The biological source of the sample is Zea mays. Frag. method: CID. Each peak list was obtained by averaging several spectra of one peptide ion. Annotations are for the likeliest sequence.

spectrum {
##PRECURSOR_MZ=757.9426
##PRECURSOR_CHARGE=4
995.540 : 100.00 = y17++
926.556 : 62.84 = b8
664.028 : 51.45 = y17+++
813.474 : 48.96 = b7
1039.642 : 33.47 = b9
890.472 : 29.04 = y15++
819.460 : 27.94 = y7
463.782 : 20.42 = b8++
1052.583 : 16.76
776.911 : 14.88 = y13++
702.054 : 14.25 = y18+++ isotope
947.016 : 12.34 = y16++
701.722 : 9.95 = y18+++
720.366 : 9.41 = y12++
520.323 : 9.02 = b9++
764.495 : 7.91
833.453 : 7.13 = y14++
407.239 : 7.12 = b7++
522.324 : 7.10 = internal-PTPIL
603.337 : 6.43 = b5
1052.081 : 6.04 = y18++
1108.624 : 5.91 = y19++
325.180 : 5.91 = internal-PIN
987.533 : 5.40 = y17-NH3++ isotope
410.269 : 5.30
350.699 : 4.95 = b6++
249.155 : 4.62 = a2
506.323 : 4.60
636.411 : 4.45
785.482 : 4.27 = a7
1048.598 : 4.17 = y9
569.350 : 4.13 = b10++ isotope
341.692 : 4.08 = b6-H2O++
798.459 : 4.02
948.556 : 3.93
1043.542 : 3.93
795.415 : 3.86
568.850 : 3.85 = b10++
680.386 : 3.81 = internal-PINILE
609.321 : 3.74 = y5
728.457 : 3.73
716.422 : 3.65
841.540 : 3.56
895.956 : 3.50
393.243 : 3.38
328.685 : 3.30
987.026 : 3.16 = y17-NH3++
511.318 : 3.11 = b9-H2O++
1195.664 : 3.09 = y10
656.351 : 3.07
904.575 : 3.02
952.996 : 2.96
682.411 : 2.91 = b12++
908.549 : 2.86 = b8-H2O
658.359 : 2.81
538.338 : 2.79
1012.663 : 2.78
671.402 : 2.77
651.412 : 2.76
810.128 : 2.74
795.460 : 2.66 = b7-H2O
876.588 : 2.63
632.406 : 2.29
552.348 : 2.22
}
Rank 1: YIKPTPILLPINILEDFTKPLSLSFR [99%]
PTMs: none
Molecular formula: C146H234N32O37
Share of listed intensity explained: 84%
Bond coverage: 14 of 25
From protein: ATP synthase subunit a, chloroplastic (atpI, P17344)
Order taken from the database: Y1-T5, E15-D16, T18-K19, P20-L21, S22-R26